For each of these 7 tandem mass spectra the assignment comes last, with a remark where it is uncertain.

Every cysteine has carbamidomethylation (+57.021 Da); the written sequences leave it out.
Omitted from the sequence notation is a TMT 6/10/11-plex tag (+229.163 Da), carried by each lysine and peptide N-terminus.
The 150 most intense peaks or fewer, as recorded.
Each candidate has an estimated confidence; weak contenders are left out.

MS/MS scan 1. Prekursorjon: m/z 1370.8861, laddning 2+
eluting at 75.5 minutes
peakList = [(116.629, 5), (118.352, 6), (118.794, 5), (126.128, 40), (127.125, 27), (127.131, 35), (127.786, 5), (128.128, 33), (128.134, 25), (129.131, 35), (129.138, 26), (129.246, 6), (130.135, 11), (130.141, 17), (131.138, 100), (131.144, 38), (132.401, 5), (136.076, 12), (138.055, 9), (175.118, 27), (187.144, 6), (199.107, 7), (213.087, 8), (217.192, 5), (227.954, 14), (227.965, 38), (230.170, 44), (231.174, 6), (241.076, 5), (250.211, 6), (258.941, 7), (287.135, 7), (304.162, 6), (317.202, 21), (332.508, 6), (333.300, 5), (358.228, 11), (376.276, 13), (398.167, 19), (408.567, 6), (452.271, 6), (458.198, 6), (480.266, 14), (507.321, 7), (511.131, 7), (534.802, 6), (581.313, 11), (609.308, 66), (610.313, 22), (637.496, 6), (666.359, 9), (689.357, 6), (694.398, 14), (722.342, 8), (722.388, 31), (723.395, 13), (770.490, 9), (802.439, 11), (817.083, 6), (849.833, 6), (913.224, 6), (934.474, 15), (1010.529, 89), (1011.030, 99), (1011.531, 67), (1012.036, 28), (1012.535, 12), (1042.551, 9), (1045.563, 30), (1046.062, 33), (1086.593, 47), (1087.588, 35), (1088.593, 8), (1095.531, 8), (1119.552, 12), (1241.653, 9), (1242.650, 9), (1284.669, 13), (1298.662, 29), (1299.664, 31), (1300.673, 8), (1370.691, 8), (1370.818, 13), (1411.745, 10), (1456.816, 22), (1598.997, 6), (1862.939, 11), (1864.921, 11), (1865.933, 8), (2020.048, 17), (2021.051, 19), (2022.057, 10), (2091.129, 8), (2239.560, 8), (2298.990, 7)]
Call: no reliable match
Precursor neutral mass: 2739.758 Da

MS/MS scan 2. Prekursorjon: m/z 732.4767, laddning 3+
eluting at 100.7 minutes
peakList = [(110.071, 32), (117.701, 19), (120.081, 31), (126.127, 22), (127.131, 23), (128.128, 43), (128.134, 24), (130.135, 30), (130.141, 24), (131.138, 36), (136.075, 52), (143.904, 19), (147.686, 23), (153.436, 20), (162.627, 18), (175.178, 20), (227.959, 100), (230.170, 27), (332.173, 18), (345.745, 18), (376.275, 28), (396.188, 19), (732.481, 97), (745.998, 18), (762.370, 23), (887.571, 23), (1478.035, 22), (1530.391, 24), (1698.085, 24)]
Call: unidentified
Precursor neutral mass: 2194.408 Da

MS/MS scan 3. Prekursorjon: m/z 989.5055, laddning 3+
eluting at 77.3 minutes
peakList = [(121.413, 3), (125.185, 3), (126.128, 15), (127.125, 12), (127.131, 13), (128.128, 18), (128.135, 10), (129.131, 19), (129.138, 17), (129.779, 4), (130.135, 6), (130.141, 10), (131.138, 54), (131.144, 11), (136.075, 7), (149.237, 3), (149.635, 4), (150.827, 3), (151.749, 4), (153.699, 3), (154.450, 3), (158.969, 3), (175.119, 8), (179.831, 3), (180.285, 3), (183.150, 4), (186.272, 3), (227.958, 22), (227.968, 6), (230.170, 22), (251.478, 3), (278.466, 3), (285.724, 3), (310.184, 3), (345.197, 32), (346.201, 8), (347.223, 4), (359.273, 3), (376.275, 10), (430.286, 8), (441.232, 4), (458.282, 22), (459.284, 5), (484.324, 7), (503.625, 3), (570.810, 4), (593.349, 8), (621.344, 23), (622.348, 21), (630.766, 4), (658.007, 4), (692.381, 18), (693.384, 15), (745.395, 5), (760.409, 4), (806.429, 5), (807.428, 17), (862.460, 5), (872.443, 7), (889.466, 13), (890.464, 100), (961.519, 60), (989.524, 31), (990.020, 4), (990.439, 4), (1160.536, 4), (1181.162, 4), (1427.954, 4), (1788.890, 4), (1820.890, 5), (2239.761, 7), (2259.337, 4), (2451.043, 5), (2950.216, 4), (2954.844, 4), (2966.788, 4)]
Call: unidentified
Precursor neutral mass: 2965.495 Da

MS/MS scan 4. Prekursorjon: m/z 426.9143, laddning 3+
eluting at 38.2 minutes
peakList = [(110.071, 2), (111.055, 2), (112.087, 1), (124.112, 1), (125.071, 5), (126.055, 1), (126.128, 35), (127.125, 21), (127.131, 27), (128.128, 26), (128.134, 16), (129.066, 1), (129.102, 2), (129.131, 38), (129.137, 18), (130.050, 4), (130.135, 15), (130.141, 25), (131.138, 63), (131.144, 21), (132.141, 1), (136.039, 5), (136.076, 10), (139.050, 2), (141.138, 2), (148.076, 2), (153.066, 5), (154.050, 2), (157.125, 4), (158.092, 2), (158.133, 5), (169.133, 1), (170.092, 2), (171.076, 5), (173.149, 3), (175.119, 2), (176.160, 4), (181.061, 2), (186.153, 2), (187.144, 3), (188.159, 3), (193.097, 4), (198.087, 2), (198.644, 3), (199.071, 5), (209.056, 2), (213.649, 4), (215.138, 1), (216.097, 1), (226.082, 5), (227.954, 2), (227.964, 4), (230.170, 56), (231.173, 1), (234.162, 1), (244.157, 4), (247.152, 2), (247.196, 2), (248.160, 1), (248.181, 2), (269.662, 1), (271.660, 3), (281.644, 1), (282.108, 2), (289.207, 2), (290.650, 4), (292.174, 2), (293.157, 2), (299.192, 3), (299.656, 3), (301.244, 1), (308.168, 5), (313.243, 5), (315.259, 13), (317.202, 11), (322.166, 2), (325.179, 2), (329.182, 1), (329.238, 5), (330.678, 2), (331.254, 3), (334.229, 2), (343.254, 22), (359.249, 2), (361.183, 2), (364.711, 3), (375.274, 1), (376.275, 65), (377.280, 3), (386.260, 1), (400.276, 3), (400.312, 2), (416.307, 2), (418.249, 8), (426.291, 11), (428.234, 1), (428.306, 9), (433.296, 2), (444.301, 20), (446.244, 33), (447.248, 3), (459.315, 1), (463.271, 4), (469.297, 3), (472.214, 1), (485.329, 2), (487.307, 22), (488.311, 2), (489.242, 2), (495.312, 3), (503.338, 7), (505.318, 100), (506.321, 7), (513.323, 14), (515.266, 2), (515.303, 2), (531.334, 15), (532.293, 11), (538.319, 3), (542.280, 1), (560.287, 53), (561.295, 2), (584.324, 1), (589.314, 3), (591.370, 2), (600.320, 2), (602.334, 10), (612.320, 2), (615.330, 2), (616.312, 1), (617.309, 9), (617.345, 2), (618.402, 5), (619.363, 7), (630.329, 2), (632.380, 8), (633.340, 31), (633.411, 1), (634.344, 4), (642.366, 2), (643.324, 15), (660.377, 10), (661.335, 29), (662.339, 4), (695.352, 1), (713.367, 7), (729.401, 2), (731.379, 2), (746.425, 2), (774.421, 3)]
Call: SENTIEK - 0.90
Elemental formula: C49[13C]8H97N11[15N]2O19 | Calculated monoisotopic mass: 1277.7233 Da | Precursor neutral mass: 1277.721 Da
Fragment ions:
* 376.275 = y1
* 505.318 = y2
* 618.402 = y3
* 317.202 = b1
* 446.244 = b2
* 560.287 = b3
* 661.335 = b4
* 774.421 = b5
* 359.249 = y1-NH3
* 487.307 = y2-H2O
* 244.157 = y2-H2O++
* 542.280 = b3-H2O
* 643.324 = b4-H2O
* 289.207 = a1
* 418.249 = a2
* 532.293 = a3
* 633.340 = a4
* 746.425 = a5
* 187.144 = int(TI-CO)
* 198.087 = int(NT-H2O)
* 215.138 = int(TI)
* 216.097 = int(NT)
* 329.182 = int(NTI)
* 230.170 = cleaved tag
* 126.128 = reporter ion
* 127.125 = reporter ion
* 127.131 = reporter ion
* 128.128 = reporter ion
* 128.134 = reporter ion
* 129.131 = reporter ion
* 129.137 = reporter ion
* 130.135 = reporter ion
* 130.141 = reporter ion
* 131.138 = reporter ion
* 131.144 = reporter ion
* 132.141 = reporter ion iso1
* 231.173 = cleaved tag iso1
* 377.280 = y1 iso1
* 447.248 = b2 iso1
* 488.311 = y2-H2O iso1
* 506.321 = y2 iso1
* 561.295 = b3 iso1
* 634.344 = a4 iso1
* 662.339 = b4 iso1

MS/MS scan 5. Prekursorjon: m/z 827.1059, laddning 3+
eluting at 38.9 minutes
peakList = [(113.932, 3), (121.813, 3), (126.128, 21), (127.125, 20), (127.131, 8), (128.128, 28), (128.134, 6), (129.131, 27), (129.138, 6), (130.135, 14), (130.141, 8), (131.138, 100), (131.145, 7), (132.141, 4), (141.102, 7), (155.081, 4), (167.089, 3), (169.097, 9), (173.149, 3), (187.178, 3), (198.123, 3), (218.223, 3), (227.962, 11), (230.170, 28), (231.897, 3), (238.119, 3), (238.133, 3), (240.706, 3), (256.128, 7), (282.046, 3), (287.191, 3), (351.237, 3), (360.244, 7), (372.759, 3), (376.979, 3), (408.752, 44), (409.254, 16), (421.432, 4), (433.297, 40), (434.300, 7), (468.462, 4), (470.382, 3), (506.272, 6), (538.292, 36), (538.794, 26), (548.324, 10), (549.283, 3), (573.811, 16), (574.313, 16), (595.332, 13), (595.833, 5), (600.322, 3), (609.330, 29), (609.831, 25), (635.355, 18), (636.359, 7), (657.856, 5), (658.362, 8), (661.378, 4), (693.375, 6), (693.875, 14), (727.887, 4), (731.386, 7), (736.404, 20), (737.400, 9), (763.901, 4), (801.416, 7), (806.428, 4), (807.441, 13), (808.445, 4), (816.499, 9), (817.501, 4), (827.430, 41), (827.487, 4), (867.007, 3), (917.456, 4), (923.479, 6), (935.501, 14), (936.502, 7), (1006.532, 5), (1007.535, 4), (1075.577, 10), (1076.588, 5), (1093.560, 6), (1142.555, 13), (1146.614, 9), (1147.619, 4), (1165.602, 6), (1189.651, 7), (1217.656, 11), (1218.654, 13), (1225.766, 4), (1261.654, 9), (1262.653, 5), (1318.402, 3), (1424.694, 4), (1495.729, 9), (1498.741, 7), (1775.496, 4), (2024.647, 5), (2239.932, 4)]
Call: unknown
Precursor neutral mass: 2478.296 Da

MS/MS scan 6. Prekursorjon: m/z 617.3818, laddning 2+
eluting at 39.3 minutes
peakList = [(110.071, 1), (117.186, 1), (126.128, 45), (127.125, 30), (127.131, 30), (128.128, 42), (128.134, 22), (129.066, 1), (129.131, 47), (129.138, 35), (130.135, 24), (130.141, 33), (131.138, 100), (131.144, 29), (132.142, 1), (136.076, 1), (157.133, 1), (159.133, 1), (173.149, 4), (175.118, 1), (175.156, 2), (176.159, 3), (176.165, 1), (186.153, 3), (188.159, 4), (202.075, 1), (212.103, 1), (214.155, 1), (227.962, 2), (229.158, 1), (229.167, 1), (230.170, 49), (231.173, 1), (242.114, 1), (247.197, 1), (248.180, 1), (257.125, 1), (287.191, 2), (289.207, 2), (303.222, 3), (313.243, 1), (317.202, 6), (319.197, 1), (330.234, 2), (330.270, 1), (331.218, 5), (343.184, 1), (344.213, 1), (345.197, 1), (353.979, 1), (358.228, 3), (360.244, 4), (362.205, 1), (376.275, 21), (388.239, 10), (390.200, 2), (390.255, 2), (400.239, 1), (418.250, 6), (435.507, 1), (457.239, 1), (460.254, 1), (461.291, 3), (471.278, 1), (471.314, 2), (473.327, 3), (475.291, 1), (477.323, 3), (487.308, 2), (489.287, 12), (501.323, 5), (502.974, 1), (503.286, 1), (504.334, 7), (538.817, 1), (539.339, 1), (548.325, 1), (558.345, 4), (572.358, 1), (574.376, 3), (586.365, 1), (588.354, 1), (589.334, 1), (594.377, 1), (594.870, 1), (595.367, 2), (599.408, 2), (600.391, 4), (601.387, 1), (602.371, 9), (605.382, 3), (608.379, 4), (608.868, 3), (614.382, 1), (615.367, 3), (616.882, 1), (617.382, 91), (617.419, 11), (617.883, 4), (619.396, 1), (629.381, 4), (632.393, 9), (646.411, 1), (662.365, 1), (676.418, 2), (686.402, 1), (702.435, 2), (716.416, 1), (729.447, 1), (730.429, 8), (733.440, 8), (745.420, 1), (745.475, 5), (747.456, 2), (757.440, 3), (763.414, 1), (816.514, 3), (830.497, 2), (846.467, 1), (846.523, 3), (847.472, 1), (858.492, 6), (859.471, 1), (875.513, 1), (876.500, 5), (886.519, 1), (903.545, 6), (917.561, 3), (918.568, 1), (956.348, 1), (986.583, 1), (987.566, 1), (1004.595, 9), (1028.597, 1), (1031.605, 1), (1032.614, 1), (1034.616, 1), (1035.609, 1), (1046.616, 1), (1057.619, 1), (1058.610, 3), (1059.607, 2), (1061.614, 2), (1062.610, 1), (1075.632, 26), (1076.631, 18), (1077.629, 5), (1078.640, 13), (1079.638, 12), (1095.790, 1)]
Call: SAIGAQTK - 0.95
Elemental formula: C48[13C]8H98N12[15N]2O16 | Calculated monoisotopic mass: 1232.7494 Da | Precursor neutral mass: 1232.749 Da
Fragment ions:
* 376.275 = y1
* 477.323 = y2
* 605.382 = y3
* 676.418 = y4
* 733.440 = y5
* 846.523 = y6
* 917.561 = y7
* 317.202 = b1
* 388.239 = b2
* 501.323 = b3
* 558.345 = b4
* 629.381 = b5
* 757.440 = b6
* 858.492 = b7
* 588.354 = y3-NH3
* 716.416 = y5-NH3
* 289.207 = a1
* 360.244 = a2
* 473.327 = a3
* 601.387 = a5
* 729.447 = a6
* 830.497 = a7
* 608.379 = p-H2O++
* 608.868 = p-NH3++
* 617.382 = p++
* 257.125 = int(GAQ)
* 230.170 = cleaved tag
* 126.128 = reporter ion
* 127.125 = reporter ion
* 127.131 = reporter ion
* 128.128 = reporter ion
* 128.134 = reporter ion
* 129.131 = reporter ion
* 129.138 = reporter ion
* 130.135 = reporter ion
* 130.141 = reporter ion
* 131.138 = reporter ion
* 131.144 = reporter ion
* 132.142 = reporter ion iso1
* 231.173 = cleaved tag iso1
* 617.883 = p++ iso1
* 918.568 = y7 iso1
Apparently also in the isolation window: TSAIQQK [z=2] - b2 418.250, b3 489.287, y2 504.334, b4 602.371, y3 632.393, b5 730.429, y4 745.475, y5 816.514, y6 903.545

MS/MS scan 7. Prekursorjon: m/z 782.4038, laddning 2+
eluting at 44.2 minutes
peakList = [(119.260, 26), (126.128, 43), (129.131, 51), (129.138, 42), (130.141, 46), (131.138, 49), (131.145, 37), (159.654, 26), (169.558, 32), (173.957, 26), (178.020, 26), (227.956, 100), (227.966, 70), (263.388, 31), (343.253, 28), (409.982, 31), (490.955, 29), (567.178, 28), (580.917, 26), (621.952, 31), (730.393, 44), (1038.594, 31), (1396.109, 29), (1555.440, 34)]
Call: no peptide assigned
Precursor neutral mass: 1562.793 Da

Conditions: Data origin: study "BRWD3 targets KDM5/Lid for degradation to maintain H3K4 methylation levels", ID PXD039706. The sample material stems from Drosophila melanogaster. Sample details: material: embryos; time: 18-24 h after egg laying; extract: anti-HA immunoprecipitation; mixed conditions: BRWD3-HA IP and Oregon-R control IP, 3 replicates each. Digestion protease: trypsin. Spectra from Orbitrap Fusion, fragmentation method HCD.